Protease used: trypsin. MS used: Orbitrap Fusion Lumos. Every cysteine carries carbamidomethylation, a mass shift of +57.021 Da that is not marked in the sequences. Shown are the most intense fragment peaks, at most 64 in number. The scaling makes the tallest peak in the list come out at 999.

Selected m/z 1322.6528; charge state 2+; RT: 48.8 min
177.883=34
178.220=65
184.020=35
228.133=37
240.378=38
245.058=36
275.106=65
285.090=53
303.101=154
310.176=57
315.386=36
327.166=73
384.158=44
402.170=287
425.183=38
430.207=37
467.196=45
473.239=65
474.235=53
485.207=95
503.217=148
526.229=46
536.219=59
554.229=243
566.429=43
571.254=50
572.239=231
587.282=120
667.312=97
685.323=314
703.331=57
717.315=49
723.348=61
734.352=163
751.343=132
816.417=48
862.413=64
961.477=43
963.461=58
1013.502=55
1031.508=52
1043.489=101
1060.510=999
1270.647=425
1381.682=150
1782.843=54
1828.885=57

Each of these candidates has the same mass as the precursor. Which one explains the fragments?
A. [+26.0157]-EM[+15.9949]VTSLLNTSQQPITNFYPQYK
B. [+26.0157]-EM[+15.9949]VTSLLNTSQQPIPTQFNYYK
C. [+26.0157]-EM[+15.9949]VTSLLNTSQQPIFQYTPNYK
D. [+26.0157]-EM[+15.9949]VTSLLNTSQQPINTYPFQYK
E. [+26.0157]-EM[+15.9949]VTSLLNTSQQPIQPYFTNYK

B, peptide [+26.0157]-EM[+15.9949]VTSLLNTSQQPIPTQFNYYK. The b and y ions that match come to 10 for A, 15 for B, 10 for C, 10 for D and 10 for E.

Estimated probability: 90%
Assigned peaks: int LN at 228.13 | a2 at 275.11 | b2-H2O at 285.09 | b2 at 303.10 | y2 at 310.18 | int PTQ at 327.17 | b3-H2O at 384.16 | b3 at 402.17 | int FNY at 425.18 | y3 at 473.24 | int PTQF at 474.24 | b4-H2O at 485.21 | b4 at 503.22 | b5-H2O at 572.24 | y4 at 587.28 | b6-H2O at 685.32 | b6 at 703.33 | y5 at 734.35 | int PTQFNY at 751.34 | b7 at 816.42 | y6 at 862.41 | y7 at 963.46 | b9-H2O at 1013.50 | b9 at 1031.51 | y8-NH3 at 1043.49 | y8 at 1060.51 | y10 at 1270.65 | y11-NH3 at 1381.68 | y15 at 1828.89